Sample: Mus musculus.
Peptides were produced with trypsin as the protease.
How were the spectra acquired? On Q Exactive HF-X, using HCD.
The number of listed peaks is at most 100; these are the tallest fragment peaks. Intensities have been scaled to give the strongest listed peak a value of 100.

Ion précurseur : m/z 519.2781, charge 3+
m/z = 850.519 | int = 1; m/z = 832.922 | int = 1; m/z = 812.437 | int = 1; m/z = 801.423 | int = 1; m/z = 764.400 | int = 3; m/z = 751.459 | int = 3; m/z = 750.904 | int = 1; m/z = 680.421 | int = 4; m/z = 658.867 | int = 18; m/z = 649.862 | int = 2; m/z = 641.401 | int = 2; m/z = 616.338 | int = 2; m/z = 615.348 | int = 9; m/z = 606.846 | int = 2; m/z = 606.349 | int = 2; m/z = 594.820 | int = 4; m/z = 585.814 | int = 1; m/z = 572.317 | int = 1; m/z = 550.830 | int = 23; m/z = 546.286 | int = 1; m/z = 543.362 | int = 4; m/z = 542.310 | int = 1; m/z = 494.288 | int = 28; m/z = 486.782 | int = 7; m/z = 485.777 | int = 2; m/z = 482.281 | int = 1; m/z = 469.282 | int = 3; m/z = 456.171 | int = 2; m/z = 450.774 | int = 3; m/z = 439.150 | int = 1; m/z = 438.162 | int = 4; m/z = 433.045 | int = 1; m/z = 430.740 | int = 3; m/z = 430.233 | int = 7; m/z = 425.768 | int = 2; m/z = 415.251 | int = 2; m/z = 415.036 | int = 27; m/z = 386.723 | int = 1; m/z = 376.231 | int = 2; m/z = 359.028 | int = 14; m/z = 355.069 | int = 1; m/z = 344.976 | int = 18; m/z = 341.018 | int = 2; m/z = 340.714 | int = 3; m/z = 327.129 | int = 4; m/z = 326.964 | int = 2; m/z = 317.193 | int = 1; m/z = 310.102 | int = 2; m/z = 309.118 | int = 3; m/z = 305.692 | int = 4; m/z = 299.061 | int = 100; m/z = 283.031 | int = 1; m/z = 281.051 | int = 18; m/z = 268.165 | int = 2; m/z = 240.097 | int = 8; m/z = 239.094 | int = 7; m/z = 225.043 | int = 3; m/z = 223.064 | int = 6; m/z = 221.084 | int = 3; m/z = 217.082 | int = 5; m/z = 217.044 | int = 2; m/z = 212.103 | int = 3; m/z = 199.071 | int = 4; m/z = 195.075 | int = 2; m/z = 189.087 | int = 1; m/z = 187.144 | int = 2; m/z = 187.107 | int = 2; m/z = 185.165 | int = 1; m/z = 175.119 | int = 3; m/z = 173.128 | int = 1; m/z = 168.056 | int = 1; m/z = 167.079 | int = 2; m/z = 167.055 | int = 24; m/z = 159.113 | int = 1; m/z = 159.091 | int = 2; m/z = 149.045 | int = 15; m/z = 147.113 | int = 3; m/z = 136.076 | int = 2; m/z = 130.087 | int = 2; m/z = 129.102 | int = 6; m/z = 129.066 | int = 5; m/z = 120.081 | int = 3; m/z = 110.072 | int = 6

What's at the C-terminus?
That is lysine (K).

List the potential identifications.
(pyro)-QQSEISAAVERARK, 99%

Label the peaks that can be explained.
- y9++, 494.288
- y10++, 550.830
- y12++, 658.867
- y11++, 615.348
- b2, 240.097
- y1-H2O, 129.102
- b3, 327.129
- b4-H2O, 438.162
- y8++, 450.774
- a2, 212.103
- b3-H2O, 309.118
- y1, 147.113
- y9-NH3++, 485.777
- y11-H2O++ isotope, 606.846
- y11-H2O++, 606.349
- y7++, 415.251
- y12-H2O++, 649.862
- b3-NH3, 310.102
- y1-NH3, 130.087
- b4, 456.171
- b4-NH3, 439.150
Probable second peptide in the scan: VSVAHLLAAR (2+), giving y1 175.119, b2 187.107, y3 317.193, y5 543.362, y6 680.421, y7 751.459, y8 850.519